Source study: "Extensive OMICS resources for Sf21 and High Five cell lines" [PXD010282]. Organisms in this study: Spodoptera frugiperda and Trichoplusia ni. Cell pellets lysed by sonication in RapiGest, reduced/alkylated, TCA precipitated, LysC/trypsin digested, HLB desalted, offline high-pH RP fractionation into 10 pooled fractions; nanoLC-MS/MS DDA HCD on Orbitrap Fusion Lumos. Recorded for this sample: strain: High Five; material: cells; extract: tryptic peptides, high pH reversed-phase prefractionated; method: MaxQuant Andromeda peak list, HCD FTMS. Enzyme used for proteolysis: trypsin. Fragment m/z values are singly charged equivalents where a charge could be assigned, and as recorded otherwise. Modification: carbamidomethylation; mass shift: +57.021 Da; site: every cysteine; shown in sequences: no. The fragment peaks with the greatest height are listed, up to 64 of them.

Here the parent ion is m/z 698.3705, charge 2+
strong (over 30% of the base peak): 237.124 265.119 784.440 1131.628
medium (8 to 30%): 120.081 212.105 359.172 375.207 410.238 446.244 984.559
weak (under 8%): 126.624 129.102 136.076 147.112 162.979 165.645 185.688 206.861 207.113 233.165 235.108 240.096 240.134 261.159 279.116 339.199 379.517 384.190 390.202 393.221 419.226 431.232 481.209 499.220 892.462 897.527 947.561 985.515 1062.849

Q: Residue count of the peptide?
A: Its length is 13 residues.

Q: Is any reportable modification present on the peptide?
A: The answer is no.

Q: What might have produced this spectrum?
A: TYFSLPAAVAPMK [99%]

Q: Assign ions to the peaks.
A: Imm-F at 120.081; y1-H2O at 129.102; Imm-Y at 136.076; y1 at 147.112; internal FS-CO at 207.113; internal FS at 235.108; a2 at 237.124; internal PAA at 240.134; b2 at 265.119; y3 at 375.207; a3 at 384.190; internal PAAVA at 410.238; y4 at 446.244; b4-H2O at 481.209; b4 at 499.220; y8 at 784.440; y9 at 897.527; y10 at 984.559; y11 at 1131.628

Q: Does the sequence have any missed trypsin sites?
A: No.